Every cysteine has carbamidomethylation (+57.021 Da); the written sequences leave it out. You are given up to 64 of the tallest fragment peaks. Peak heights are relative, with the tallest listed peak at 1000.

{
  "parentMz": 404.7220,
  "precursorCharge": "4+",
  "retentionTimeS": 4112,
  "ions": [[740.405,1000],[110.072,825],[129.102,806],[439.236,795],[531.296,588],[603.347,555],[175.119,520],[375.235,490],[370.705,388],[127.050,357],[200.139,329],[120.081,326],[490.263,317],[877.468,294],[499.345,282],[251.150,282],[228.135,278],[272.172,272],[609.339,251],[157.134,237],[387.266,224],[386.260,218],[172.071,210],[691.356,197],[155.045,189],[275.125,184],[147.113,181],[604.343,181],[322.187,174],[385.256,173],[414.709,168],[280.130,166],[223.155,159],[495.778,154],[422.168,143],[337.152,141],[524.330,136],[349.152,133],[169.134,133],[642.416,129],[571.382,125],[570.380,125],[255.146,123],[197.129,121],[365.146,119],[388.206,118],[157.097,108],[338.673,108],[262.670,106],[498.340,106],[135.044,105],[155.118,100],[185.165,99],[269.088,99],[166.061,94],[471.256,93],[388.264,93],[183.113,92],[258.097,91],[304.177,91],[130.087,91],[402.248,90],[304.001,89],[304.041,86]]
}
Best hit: GNNLGVAIHHLDSIR (prob. 99%)
Elemental formula: C69H114N24O21; Monoisotopic mass: 1614.8590 Da; Backbone bonds with an ion: 10 of 14; Protein match: Fungal lipase-like domain-containing protein (HCBAA847_1570, A0AAI8MNJ7); Residues: 370-384; Species: Helicobacter cinaedi; Precursor neutral mass: 1614.859 Da; Residues the ladder does not order: G1-N2, N3-L4, G5-V6, S13-I14
Fragment ions: 110.072 [imm. H]; 129.102 [int(GV-CO)]; 155.045 [b_2-NH3]; 157.097 [int(GV)]; 172.071 [b_2]; 175.119 [y_1]; 200.139 [int(NL-CO)]; 223.155 [int(IH-CO)]; 228.135 [int(NL)]; 251.150 [int(IH)]; 269.088 [b_3-NH3]; 275.125 [int(HH)]; 322.187 [int(AIH)]; 370.705 [y_6++]; 375.235 [y_3]; 388.206 [int(IHH)]; 439.236 [y_7++]; 490.263 [y_4]; 495.778 [y_8++]; 531.296 [y_9++]; 603.347 [y_5]; 609.339 [y_11++]; 740.405 [y_6]; 877.468 [y_7]

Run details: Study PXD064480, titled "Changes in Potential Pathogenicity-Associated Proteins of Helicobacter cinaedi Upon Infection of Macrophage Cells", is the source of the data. The origin of the sample is Helicobacter cinaedi CCUG 18818 = ATCC BAA-847. Conditions of this sample: strain: ATCC BAA-847. Protease used: trypsin. The data come from Q Exactive HF.